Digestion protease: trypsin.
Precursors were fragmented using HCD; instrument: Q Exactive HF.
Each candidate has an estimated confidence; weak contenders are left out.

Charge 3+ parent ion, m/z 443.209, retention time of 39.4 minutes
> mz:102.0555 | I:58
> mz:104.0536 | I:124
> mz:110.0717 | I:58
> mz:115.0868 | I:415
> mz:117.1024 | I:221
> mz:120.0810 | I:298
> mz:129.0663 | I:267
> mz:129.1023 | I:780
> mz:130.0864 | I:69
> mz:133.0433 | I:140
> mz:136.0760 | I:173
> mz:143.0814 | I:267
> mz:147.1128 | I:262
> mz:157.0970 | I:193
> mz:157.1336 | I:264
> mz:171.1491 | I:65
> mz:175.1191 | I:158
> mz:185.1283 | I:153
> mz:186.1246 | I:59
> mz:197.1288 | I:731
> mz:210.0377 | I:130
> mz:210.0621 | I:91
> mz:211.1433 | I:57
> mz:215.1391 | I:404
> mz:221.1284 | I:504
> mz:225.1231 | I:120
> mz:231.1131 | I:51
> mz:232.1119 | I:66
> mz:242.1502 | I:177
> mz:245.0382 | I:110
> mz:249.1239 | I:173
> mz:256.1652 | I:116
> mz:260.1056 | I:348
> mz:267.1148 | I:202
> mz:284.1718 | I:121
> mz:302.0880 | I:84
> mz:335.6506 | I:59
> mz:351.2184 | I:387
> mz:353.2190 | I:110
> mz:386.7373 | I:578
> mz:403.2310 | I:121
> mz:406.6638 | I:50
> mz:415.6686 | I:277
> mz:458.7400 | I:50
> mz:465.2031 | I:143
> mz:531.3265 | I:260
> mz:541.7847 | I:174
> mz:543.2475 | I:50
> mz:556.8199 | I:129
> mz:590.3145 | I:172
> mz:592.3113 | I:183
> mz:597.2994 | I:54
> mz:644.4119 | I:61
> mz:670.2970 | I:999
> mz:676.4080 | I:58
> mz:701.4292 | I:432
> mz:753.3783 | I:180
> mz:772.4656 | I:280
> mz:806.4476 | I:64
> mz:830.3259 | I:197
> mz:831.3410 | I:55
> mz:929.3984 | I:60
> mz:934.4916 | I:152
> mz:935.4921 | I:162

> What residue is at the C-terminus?
Lysine (K)

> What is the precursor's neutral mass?
Neutral mass: 1326.605 Da; formula: (m/z − 1.00728) × 3.

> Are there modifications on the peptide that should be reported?
Yes. Modification(s): carbamidomethylation on C6 and carbamidomethylation on C9.

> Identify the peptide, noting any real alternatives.
EIGVVC[+57.0215]PEC[+57.0215]HK
Reliability: 0.99

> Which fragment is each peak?
* 102.0555 = a1
* 110.0717 = Imm-H
* 129.1023 = y1-H2O
* 130.0864 = y1-NH3
* 133.0433 = Imm-C(cam)
* 147.1128 = y1
* 215.1391 = a2
* 225.1231 = b2-H2O
* 256.1652 = internal GVV
* 284.1718 = y2
* 335.6506 = y5++
* 406.6638 = y6-H2O++
* 415.6686 = y6++
* 465.2031 = y7++
* 543.2475 = y9++
* 670.2970 = y5
* 830.3259 = y6
* 929.3984 = y7
Looks chimeric with: IAGLKVER [z=2] - y1 175.1191, b2 185.1283, b3 242.1502, y3 403.2310, y4 531.3265, y5 644.4119, y6 701.4292, y7 772.4656